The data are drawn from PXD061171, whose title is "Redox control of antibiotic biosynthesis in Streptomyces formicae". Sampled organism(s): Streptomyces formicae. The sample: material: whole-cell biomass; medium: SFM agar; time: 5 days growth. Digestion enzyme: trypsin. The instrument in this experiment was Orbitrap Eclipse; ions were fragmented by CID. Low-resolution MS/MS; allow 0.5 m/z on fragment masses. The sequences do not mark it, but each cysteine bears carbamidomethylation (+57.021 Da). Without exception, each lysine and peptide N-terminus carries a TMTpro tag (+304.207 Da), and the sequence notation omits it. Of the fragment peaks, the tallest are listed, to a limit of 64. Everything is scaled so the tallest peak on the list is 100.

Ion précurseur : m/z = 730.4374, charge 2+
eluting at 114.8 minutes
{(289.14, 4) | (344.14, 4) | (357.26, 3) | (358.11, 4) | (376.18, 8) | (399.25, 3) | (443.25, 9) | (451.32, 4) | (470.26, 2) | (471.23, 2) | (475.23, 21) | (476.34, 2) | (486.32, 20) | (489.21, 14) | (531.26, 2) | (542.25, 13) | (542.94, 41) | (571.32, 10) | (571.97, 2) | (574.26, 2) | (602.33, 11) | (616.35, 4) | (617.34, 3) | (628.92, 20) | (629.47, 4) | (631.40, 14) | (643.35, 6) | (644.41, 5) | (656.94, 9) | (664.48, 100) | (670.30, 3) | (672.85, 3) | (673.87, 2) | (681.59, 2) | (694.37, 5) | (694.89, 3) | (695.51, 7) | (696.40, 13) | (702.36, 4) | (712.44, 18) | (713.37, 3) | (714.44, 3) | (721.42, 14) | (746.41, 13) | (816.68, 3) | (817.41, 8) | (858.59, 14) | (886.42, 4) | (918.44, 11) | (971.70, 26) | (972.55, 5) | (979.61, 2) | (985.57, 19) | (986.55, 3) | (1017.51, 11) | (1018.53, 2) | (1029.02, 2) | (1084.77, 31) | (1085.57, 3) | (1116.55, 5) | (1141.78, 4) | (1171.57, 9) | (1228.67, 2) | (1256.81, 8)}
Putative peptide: LILDVLLGDAN
How sure: 0.99
Alternatives: none in contention
Molecular formula: C60[13C]7H115N13[15N]2O20; Theoretical neutral mass: 1458.8618 Da; Precursor mass error: -1.1 ppm; Intensity explained: 23%; Protein's organism: Streptomyces formicae; Residues whose order the peaks leave open: L1-V5, A10-N11
Fragment ions:
  376.18 y4
  489.21 y5
  602.33 y6
  858.59 b5
  971.70 b6
  1084.77 b7
  1141.78 b8
  1256.81 b9
  358.11 y4-18
  721.42 prec-18(2+)
  972.55 b6 isotope
  1085.57 b7 isotope